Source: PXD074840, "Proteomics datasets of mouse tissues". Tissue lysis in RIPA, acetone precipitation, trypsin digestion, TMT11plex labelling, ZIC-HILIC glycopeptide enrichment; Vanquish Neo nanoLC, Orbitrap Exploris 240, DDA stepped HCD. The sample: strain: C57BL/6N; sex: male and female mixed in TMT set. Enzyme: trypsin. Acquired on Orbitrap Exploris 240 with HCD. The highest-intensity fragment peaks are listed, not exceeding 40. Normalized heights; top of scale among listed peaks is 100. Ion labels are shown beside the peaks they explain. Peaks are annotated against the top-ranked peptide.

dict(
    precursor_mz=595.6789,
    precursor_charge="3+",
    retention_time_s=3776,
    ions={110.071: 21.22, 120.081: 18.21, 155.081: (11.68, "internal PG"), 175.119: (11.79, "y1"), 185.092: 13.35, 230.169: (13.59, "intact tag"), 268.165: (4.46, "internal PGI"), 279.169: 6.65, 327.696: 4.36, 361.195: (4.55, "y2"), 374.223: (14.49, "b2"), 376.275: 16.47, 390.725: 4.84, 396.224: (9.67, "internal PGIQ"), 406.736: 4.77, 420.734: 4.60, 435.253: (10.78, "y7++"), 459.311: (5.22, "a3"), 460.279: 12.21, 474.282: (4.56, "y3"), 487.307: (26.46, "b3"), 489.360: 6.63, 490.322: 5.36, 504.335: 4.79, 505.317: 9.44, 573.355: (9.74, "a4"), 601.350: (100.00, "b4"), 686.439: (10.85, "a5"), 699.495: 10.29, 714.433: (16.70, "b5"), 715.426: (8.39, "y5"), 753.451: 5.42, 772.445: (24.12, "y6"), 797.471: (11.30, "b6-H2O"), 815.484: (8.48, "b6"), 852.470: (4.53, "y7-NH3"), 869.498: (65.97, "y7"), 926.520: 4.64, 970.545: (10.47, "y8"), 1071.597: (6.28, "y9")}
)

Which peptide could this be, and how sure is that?
* (tmt)-GSLNITTPGIQIWR, 99%

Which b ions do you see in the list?
b2, b3, b4, b5 and b6.

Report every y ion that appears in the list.
y1, y2, y3, y5, y6, y7, y8 and y9.

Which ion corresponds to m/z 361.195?
The ion observed at m/z 361.195 is y2. It represents the last 2 residues (WR), charge 1+.

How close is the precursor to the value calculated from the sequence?
We calculate m/z 595.6789, so the error is +0.1 ppm.